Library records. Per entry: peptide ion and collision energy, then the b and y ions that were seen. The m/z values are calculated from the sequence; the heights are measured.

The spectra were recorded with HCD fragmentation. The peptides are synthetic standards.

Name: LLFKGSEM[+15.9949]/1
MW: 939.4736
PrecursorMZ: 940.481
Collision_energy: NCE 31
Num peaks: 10
166.05 28 y1
227.18 88 b2
374.24 38 b3
502.34 22 b4
559.36 54 b5
567.24 100 y5
646.39 42 b6
714.31 68 y6
775.43 51 b7
827.40 15 y7

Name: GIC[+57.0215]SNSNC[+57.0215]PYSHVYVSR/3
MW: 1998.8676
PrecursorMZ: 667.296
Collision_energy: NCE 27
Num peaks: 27
171.11 28 b2
175.12 6 y1
262.15 14 y2
331.14 31 b3
361.22 10 y3
380.71 4 y6(2+)
418.18 3 b4
424.22 6 y7(2+)
505.76 4 y8(2+)
524.28 28 y4
532.22 1 b5
554.28 41 y9(2+)
623.35 14 y5
634.30 29 y10(2+)
691.32 26 y11(2+)
734.84 52 y12(2+)
760.41 13 y6
791.86 59 y13(2+)
835.37 100 y14(2+)
847.44 12 y7
893.32 1 b8
915.39 85 y15(2+)
1010.51 4 y8
1107.56 36 y9
1267.59 6 y10
1381.63 3 y11
1468.66 1 y12

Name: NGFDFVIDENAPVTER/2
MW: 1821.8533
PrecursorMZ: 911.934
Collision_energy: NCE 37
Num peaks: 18
172.07 43 b2
175.12 48 y1
304.16 9 y2
319.14 42 b3
405.21 16 y3
434.17 37 b4
504.28 4 y4
581.24 8 b5
601.33 63 y5
672.37 28 y6
680.30 3 b6
786.41 35 y7
915.45 77 y8
1030.48 75 y9
1143.56 100 y10
1242.63 38 y11
1389.70 16 y12
1504.73 14 y13

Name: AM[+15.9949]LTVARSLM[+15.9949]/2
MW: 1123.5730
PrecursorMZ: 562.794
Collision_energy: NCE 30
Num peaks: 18
166.05 18 y1
219.08 99 b2
279.14 2 y2
332.16 18 b3
366.17 2 y3
423.73 3 b8(2+)
433.21 11 b4
453.76 2 y8(2+)
522.27 13 y4
527.28 5 y9(2+)
532.28 3 b5
593.31 45 y5
692.38 48 y6
759.42 3 b7
793.42 82 y7
846.45 3 b8
906.51 100 y8
959.53 11 b9

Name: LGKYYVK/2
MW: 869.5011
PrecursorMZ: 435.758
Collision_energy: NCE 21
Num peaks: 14
147.11 55 y1
171.11 17 b2
246.18 9 y2
299.21 8 b3
350.71 51 y5(2+)
362.71 2 b6(2+)
379.22 59 y6(2+)
409.24 9 y3
462.27 9 b4
572.31 49 y4
625.33 15 b5
700.40 27 y5
724.40 56 b6
757.42 100 y6

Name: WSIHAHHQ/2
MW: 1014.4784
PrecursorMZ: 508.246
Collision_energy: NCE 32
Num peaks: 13
147.08 60 y1
274.12 37 b2
284.14 100 y2
315.15 39 y5(2+)
371.69 31 y6(2+)
415.21 33 y7(2+)
421.19 48 y3
492.23 46 y4
595.30 25 b5
629.29 50 y5
732.36 37 b6
742.37 26 y6
829.41 57 y7

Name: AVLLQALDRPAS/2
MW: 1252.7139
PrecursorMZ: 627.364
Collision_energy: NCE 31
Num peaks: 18
106.05 4 y1
171.11 57 b2
274.14 12 y3
284.20 96 b3
397.28 14 b4
429.23 11 y8(2+)
430.24 19 y4
485.77 7 y9(2+)
525.34 5 b5
542.31 4 y10(2+)
545.27 33 y5
596.38 8 b6
658.35 51 y6
729.39 100 y7
857.45 96 y8
970.53 52 y9
980.59 14 b9
1083.62 19 y10

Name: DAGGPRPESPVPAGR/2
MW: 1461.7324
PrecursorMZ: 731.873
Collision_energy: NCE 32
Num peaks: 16
175.12 13 y1
187.07 3 b2
232.14 2 y2
244.09 2 b3
400.23 13 y4
554.27 6 b6
581.82 3 y11(2+)
596.35 6 y6
638.84 2 y13(2+)
674.36 100 y14(2+)
683.38 17 y7
780.36 12 b8
867.40 2 b9
909.48 21 y9
1063.52 24 b11
1288.63 5 b14

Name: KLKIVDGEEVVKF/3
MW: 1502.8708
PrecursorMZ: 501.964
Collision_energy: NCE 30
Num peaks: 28
166.09 100 y1
197.13 34 y3(2+)
242.19 14 b2
246.66 5 y4(2+)
291.72 5 b5(2+)
294.18 80 y2
349.23 11 b6(2+)
370.28 7 b3
393.25 27 y3
442.27 7 b8(2+)
483.37 9 b4
492.32 23 y4
506.79 30 b9(2+)
556.32 20 b10(2+)
582.43 11 b5
605.86 2 b11(2+)
621.36 30 y5
631.85 5 y11(2+)
688.40 11 y12(2+)
750.40 5 y6
754.48 5 b7
807.42 14 y7
883.52 9 b8
922.45 11 y8
1012.57 14 b9
1021.52 2 y9
1111.64 14 b10
1210.70 7 b11

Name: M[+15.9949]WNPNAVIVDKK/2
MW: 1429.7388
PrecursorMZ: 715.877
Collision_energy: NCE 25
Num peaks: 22
147.11 5 y1
275.21 20 y2
334.12 77 b2
390.23 12 y3
448.16 47 b3
489.30 15 y4
492.30 4 y9(2+)
549.32 11 y10(2+)
602.39 15 y5
642.36 2 y11(2+)
659.26 2 b5
701.46 7 y6
730.30 6 b6
772.49 5 y7
829.37 8 b7
886.54 4 y8
942.45 6 b8
983.59 100 y9
1041.52 5 b9
1097.63 44 y10
1156.55 6 b10
1283.71 4 y11